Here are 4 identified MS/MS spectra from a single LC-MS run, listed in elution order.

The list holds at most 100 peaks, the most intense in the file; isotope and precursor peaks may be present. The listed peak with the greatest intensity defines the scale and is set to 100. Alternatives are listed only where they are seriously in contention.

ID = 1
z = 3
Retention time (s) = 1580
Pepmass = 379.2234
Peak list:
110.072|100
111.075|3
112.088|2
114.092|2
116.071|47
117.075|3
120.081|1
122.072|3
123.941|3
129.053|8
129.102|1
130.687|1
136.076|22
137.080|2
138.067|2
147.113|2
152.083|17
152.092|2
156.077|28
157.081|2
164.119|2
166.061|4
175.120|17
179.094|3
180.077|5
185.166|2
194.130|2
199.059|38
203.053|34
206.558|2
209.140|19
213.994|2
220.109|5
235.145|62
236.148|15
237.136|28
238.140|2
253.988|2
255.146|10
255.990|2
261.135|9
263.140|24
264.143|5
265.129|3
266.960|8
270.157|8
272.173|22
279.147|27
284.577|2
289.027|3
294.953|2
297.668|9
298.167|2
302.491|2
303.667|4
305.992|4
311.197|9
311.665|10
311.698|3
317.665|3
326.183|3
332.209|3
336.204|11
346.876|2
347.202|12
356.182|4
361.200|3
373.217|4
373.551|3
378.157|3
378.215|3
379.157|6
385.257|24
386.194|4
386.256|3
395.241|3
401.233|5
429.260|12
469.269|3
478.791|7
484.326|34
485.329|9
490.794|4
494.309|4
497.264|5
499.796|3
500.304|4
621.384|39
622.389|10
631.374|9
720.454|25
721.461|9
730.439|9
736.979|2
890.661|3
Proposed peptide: (ac)-HVHVHVLPR
P(correct): 0.99
Modified residues: acetylation on the N-terminus
Precursor error: +6.4 ppm
Intensity explained: 49%
Ion assignments: imm H = 110.072, imm H isotope = 111.075, imm R-NH3 = 112.088, a1 = 152.083, y1 = 175.120, b1 = 180.077, int. VH-CO = 209.140, int. VH = 237.136, int. VH isotope = 238.140, y2-NH3 = 255.146, b2-H2O = 261.135, y2 = 272.173, b2 = 279.147, y5++ = 311.197, y5++ isotope = 311.698, b5-H2O++ = 317.665, int. VHV = 336.204, prec-H2O+++ = 373.217, prec-H2O+++ isotope = 373.551, y3 = 385.257, y7++ = 429.260, y8++ = 478.791, y4 = 484.326, y4 isotope = 485.329, b4-H2O = 497.264, y5 = 621.384, y5 isotope = 622.389, y6 = 720.454, y6 isotope = 721.461

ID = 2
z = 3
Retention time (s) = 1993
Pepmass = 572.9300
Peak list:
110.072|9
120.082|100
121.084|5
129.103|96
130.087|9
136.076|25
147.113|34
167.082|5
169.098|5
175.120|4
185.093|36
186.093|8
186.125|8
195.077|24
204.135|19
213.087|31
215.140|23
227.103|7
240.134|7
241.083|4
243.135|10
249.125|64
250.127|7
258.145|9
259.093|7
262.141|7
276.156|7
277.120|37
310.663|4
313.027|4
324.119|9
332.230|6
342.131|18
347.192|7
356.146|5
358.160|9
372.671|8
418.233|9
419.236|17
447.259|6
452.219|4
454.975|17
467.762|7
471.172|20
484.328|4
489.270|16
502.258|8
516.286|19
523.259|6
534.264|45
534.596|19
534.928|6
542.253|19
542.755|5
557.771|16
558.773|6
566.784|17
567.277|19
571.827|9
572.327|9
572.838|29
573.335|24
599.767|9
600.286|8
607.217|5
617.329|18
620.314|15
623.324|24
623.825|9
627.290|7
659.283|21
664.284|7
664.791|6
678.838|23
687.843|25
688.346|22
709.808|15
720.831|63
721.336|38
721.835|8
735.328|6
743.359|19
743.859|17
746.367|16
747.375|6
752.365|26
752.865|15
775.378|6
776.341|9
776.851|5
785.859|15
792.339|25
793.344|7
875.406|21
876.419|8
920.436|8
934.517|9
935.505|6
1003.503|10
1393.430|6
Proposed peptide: DPEEIEKEEQAAAEK picked at isotope +1
P(correct): 0.90
Modified residues: none
Intensity explained: 51%
Ion assignments: y1-H2O = 129.103, y1-NH3 = 130.087, y1 = 147.113, a2 = 185.093, b2-H2O = 195.077, b2 = 213.087, y2-H2O = 258.145, y2 = 276.156, b3-H2O = 324.119, b3 = 342.131, y3 = 347.192, int. PEE = 356.146, y4 = 418.233, b4 = 471.172, y5 = 489.270, y9++ = 502.258, y14+++ = 534.264, y14+++ isotope = 534.596, y14+++ 2nd isotope = 534.928, y10-H2O++ = 557.771, y10++ = 566.784, y6 = 617.329, y11++ = 623.324, y11++ isotope = 623.825, y12-H2O++ = 678.838, y12++ = 687.843, y12++ isotope = 688.346, b13++ = 720.831, b13++ isotope = 721.336, b13++ 2nd isotope = 721.835, y13-H2O++ = 743.359, y13-H2O++ isotope = 743.859, y7 = 746.367, y7 isotope = 747.375, y13++ = 752.365, y13++ isotope = 752.865, b14-H2O++ = 776.341, y8 = 875.406, y9 = 1003.503

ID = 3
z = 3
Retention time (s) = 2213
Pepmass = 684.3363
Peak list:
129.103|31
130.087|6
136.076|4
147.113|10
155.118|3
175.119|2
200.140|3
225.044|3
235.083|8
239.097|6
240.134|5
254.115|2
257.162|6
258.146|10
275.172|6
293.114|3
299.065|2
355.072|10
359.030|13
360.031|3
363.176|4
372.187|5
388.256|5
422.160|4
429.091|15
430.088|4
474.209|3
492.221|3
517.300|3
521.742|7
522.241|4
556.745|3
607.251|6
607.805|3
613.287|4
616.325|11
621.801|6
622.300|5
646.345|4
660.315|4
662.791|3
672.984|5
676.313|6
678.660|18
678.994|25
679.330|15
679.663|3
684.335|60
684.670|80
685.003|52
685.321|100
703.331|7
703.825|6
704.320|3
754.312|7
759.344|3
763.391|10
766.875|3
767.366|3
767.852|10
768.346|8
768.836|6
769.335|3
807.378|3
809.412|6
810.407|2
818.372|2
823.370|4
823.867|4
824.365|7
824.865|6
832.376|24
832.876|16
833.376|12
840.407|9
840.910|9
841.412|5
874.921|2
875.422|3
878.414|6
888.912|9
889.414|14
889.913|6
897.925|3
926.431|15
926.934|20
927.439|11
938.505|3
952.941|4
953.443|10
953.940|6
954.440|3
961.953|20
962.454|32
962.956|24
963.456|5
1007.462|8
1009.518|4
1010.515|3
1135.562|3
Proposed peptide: KAGDFHRN(deam)DSIYEELQK
P(correct): 0.99
Modified residues: deamidation on N8
Precursor error: +5.6 ppm
Intensity explained: 70%
Ion assignments: y1-H2O = 129.103, y1-NH3 = 130.087, imm Y = 136.076, y1 = 147.113, b2 = 200.140, b3-NH3 = 240.134, b3 = 257.162, y2-NH3 = 258.146, y2 = 275.172, int. YE = 293.114, b4 = 372.187, y3 = 388.256, int. YEE = 422.160, y4 = 517.300, b9++ = 521.742, b9++ isotope = 522.241, b10-NH3++ = 556.745, b11-NH3++ = 613.287, b11++ = 621.801, b11++ isotope = 622.300, y5 = 646.345, prec-NH3+++ = 678.660, prec-NH3+++ isotope = 678.994, prec-NH3+++ 2nd isotope = 679.330, prec-NH3+++ 3rd isotope = 679.663, prec+++ = 684.335, prec+++ isotope = 684.670, prec+++ 2nd isotope = 685.003, b12++ = 703.331, b13-NH3++ = 759.344, y12++ = 766.875, b13++ = 767.852, y6 = 809.412, b14-H2O++ = 823.370, b14-H2O++ isotope = 823.867, b14-H2O++ 2nd isotope = 824.365, b14-H2O++ 3rd isotope = 824.865, b14++ = 832.376, b14++ isotope = 832.876, b14++ 2nd isotope = 833.376, y13++ = 840.407, y13++ isotope = 840.910, y13++ 2nd isotope = 841.412, b15++ = 888.912, y14-NH3++ = 889.414, y14-NH3++ isotope = 889.913, y14++ = 897.925, y15++ = 926.431, y15++ isotope = 926.934, y15++ 2nd isotope = 927.439, b16++ = 952.941, y16-NH3++ = 953.443, y16-NH3++ isotope = 953.940, y16-NH3++ 2nd isotope = 954.440, y16++ = 961.953, y16++ isotope = 962.454, y16++ 2nd isotope = 962.956, y16++ 3rd isotope = 963.456, y8 = 1009.518, y8 isotope = 1010.515

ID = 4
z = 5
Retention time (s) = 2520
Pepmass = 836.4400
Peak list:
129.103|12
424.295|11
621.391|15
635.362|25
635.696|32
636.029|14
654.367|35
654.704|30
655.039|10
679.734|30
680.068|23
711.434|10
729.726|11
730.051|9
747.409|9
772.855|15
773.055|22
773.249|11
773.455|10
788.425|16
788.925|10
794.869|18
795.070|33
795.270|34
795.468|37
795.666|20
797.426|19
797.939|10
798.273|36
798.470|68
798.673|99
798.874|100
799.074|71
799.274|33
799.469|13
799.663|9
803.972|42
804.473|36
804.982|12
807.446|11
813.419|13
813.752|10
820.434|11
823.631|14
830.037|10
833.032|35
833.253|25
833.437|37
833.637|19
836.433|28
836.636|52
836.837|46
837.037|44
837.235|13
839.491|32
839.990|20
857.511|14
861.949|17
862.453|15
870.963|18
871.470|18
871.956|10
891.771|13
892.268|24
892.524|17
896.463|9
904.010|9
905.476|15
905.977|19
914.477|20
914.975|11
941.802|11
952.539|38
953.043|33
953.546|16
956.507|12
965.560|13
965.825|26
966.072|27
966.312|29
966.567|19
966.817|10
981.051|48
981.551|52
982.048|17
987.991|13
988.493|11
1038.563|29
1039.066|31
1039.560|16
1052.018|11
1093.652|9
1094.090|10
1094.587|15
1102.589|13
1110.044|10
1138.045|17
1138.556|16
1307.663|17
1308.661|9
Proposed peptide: VGTVVEKHFHGTSLTFSM(ox)QDGPEAGQTVKHVHVHVLPR
P(correct): 0.99
Modified residues: oxidation on M18
Precursor error: +8.5 ppm
Intensity explained: 53%
Ion assignments: a2 = 129.103, y5 = 621.391, y17+++ = 635.362, y17+++ isotope = 635.696, y17+++ 2nd isotope = 636.029, y18+++ = 654.367, y18+++ isotope = 654.704, y18+++ 2nd isotope = 655.039, y12++ = 711.434, b15-H2O++ = 788.425, b15-H2O++ isotope = 788.925, y14-NH3++ = 795.468, b15++ = 797.426, y14++ = 803.972, y14++ isotope = 804.473, y14++ 2nd isotope = 804.982, y22+++ = 813.419, y22+++ isotope = 813.752, prec-CH4SO^5 = 823.631, prec-NH3^5 = 833.032, prec^5 = 836.433, prec^5 isotope = 836.636, prec^5 2nd isotope = 836.837, prec^5 3rd isotope = 837.037, y15++ = 839.491, y15++ isotope = 839.990, y7 = 857.511, b16-H2O++ = 861.949, b16-H2O++ isotope = 862.453, b16++ = 870.963, b16++ isotope = 871.470, y16++ = 904.010, b17-H2O++ = 905.476, b17-NH3++ = 905.977, b17++ = 914.477, b17++ isotope = 914.975, y17++ = 952.539, y17++ isotope = 953.043, y17++ 2nd isotope = 953.546, y18++ = 981.051, y18++ isotope = 981.551, y18++ 2nd isotope = 982.048, b18++ = 987.991, b18++ isotope = 988.493, y19++ = 1038.563, y19++ isotope = 1039.066, y19++ 2nd isotope = 1039.560, b19++ = 1052.018, y9 = 1093.652, y20-NH3++ = 1094.090, y20-NH3++ isotope = 1094.587, y20++ = 1102.589, b21++ = 1138.045, b21++ isotope = 1138.556, y35+++ = 1307.663

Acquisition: Sample source (organism): Homo sapiens. enzyme=trypsin. Fragmentation by HCD.